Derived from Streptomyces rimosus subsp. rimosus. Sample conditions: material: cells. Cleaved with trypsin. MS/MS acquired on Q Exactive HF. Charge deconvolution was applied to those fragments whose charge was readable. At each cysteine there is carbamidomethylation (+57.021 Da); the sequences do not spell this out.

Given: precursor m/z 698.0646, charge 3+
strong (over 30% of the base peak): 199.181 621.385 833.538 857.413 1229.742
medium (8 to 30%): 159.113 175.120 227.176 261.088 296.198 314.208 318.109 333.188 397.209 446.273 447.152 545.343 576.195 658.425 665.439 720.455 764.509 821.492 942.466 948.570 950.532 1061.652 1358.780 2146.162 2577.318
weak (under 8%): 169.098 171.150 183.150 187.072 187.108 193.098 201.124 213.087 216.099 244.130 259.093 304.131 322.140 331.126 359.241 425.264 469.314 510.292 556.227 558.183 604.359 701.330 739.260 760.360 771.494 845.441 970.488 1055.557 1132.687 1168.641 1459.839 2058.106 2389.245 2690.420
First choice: IISVGYTEPALDLVPVHLR
Posterior probability: 0.99
Formula: C97H158N24O27
Calculated monoisotopic mass: 2091.1728 Da
Precursor mass error: -0.4 ppm
Intensity explained: 54%
Bonds covered: 13 of 18
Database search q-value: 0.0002
From protein: Bifunctional RNase H/acid phosphatase (SRIMR7_21690, A0ABY3Z3T4)
Taxon: Streptomyces rimosus
Observed mass: 2091.172 Da
Matched peaks: internal SV-CO at 159.11; internal PA at 169.10; y1 at 175.12; internal SV at 187.11; a2 at 199.18; internal IS at 201.12; b2 at 227.18; internal SVG at 244.13; b3-H2O at 296.20; internal GYT-H2O at 304.13; b3 at 314.21; internal GYT at 322.14; internal PALD at 397.21; y3 at 425.26; internal PALDL at 510.29; y5-NH3 at 604.36; y5 at 621.39; y6 at 720.46; y7 at 833.54; b8-H2O at 845.44; y8 at 948.57; b18-H2O 2+ at 950.53; y9 at 1061.65; y10 at 1132.69; y11 at 1229.74; y12 at 1358.78; y13 at 1459.84